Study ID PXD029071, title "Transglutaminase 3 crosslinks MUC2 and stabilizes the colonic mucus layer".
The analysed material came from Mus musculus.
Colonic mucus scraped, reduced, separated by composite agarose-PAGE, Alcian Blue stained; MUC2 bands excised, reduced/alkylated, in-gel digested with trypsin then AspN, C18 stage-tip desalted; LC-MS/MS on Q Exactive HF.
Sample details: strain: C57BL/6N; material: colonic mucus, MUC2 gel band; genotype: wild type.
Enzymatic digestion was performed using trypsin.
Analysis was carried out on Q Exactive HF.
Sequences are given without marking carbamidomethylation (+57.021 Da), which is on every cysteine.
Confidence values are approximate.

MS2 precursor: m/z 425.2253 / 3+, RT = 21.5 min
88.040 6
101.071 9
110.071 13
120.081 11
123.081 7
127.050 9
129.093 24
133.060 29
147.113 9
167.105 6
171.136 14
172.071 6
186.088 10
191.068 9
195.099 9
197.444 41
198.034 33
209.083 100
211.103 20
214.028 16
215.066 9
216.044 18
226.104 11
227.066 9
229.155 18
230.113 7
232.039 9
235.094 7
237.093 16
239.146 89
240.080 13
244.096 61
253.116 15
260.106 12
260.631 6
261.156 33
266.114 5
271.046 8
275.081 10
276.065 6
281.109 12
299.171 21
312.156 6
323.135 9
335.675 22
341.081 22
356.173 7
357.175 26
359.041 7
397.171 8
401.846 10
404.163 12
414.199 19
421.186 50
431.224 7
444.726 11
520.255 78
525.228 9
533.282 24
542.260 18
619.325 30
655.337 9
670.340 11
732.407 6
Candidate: DQLGQIVVCNK
Assignment confidence: 99%
Elemental formula: C53H92N16O18S | Monoisotopic mass: 1272.6496 Da | Explained intensity: 35% | Backbone bonds with an ion: 9 of 10 | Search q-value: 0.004 | Protein match: Mucin-2 (Muc2, Q80Z19) | Location: 2924-2934 | Species: Mus musculus | Neutral mass: 1272.654 Da | Specificity: one end was not made by the enzyme
Peak annotations:
* 520.255 = y4
* 244.096 = b2
* 421.186 = y3
* 261.156 = y2
* 619.325 = y5
* 357.175 = b3
* 299.171 = internal QLG
* 414.199 = b4
* 542.260 = b5
* 404.163 = y3-NH3
* 525.228 = b5-NH3
* 655.337 = b6
* 101.071 = immonium Q
* 147.113 = y1
* 227.066 = b2-NH3
* 397.171 = b4-NH3
* 260.631 = y4(2+)
* 732.407 = y6
* 88.040 = a1